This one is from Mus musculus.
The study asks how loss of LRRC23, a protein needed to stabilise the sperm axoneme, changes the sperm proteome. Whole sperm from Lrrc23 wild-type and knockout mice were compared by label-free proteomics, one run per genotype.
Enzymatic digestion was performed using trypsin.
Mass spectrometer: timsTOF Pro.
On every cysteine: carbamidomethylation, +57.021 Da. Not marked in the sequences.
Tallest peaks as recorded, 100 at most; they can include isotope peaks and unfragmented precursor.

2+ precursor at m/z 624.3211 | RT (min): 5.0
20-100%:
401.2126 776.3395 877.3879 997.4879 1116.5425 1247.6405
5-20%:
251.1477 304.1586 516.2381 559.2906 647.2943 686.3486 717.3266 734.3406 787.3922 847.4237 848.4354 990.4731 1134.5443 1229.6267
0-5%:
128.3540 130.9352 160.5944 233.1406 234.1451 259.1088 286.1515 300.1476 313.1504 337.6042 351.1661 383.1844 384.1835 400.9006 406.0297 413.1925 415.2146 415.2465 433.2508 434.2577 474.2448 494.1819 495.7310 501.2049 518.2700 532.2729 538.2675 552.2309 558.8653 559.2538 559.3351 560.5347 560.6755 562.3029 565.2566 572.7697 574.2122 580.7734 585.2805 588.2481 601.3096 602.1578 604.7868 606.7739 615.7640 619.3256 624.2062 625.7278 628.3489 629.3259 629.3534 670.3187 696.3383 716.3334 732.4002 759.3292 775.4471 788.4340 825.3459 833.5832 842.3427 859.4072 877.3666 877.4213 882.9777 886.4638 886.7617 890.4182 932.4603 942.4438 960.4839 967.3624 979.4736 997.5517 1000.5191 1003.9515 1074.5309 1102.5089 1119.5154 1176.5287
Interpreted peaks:
y2: 304.16
y3: 401.21
y4: 516.24
y5: 629.33
y6: 686.35
y7: 787.39
y8: 886.46
y9: 997.49
y10: 1134.54
b2: 251.15
b5: 562.30
b6: 619.33
b7: 732.40
b8: 847.42
y2-H2O: 286.15
y3-NH3: 384.18
y9-H2O: 979.47
y10-H2O: 1116.54
y10-NH3++: 559.25
b2-H2O: 233.14
b6-H2O: 601.31
b8-H2O++: 415.21
precursor: 1247.64
Interpretation: IHQ(-nh3)VTGLDPER [fairly confident]
Theoretical neutral mass: 1246.6306 Da | Precursor mass error: -2.4 ppm | Matched intensity: 54% | Bond coverage: 9 of 10 | Protein: Leucine-rich repeat-containing protein 23 (Lrrc23, O35125) | Organism: Mus musculus | Observed mass: 1246.628 Da | Order not shown by the fragments: E10-R11